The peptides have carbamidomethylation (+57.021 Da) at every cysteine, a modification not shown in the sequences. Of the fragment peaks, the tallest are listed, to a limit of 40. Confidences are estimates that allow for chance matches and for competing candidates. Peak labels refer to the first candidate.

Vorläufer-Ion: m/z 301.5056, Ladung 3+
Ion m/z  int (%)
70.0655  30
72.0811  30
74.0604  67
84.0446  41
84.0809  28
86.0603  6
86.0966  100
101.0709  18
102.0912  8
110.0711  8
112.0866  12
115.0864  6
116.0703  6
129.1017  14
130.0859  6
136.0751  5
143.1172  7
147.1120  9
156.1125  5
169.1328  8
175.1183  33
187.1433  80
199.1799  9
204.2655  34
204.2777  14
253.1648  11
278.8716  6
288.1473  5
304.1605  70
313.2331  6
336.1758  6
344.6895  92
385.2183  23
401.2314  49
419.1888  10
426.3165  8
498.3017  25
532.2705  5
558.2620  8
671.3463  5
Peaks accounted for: 175.1183 y1, 304.1605 y2, 419.1888 y3, 288.1473 y4^2, 344.6895 y5^2, 401.2314 y6^2, 558.2620 y4-17, 671.3463 y5-17, 336.1758 y5-17^2, 74.0604 a1, 187.1433 a2, 385.2183 internal LRD, 498.3017 internal LLRD, 84.0446 immonium E-18, 86.0966 immonium L/I, 112.0866 immonium R-17
Top candidate: TLLRDER
ID confidence: 99%
Other candidates: nothing close
Molecular formula: C37H67N13O13
Monoisotopic mass: 901.4981 Da
Explained intensity: 69%
Cleavages seen: 6 of 6
From protein: Talin-2 (Tln2, Q71LX4)
Organism: Mus musculus
Residues the ladder does not order: none

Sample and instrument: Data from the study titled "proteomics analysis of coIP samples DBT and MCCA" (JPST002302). The analysed material came from Mus musculus. Conditions of this sample: genotype: wild type; treatment: anti-MCCA antibody pull-down. The digesting enzyme was trypsin. Measured on Q Exactive (HCD).